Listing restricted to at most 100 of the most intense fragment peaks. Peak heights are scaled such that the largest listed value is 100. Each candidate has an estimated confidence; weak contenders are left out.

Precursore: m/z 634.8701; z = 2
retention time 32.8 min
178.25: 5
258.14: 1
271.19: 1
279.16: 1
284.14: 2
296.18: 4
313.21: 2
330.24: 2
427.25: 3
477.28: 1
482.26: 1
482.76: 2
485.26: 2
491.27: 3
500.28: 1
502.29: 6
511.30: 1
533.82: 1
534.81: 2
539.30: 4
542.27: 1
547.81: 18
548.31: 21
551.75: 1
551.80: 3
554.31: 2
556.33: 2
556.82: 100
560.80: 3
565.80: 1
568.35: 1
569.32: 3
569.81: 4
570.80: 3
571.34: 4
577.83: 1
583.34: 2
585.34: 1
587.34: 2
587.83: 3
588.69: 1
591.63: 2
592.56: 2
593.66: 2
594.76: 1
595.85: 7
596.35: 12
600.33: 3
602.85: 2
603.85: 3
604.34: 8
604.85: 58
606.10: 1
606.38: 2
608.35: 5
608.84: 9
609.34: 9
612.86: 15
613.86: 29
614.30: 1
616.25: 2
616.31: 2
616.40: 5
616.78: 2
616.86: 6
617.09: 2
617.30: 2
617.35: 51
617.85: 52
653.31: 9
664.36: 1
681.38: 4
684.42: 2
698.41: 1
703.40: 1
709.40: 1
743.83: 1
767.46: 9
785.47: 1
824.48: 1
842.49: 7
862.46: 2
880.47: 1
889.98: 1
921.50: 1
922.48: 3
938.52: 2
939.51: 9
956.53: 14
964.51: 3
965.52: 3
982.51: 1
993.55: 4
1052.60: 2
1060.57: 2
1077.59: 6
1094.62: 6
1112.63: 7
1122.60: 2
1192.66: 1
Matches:
1) RRNGTLPWLR [almost certain]
Mods: none
Chemical formula: C56H93N21O13
Mass error: -0.4 ppm
Cleavages seen: 8 of 9
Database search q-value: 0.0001
Observed mass: 1267.726 Da
Residues whose order the peaks leave open: P7-W8
Explained peaks:
* 296.18 = b2-17
* 313.21 = b2
* 427.25 = b3
* 482.76 = b8-17^2+
* 491.27 = b8^2+
* 539.30 = b9-17^2+
* 547.81 = b9^2+
* 548.31 = y9-17^2+
* 554.31 = y4-17
* 556.82 = y9^2+
* 681.38 = b6-17
* 684.42 = y5
* 698.41 = b6
* 767.46 = y6-18
* 785.47 = y6
* 824.48 = y7-18
* 842.49 = y7
* 938.52 = y8-18
* 939.51 = y8-17
* 956.53 = y8
* 964.51 = b8-17
* 965.52 = b8-17 isotope
* 1077.59 = b9-17
* 1094.62 = b9
* 1112.63 = y9

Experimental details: The sample material stems from Homo sapiens. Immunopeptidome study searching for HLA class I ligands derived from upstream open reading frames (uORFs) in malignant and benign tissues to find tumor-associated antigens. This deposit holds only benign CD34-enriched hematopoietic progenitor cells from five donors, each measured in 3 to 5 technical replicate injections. Sample conditions: material: CD34-enriched hematopoietic progenitor cells from mobilized blood; clinical group: benign (no hematological malignancy); extract: HLA class I peptides (W6/32 immunoaffinity); method: nano-LC-MS/MS, Orbitrap Fusion Lumos, CID, positive. Prep note: protease digestion skipped. MS/MS fragmentation: CID.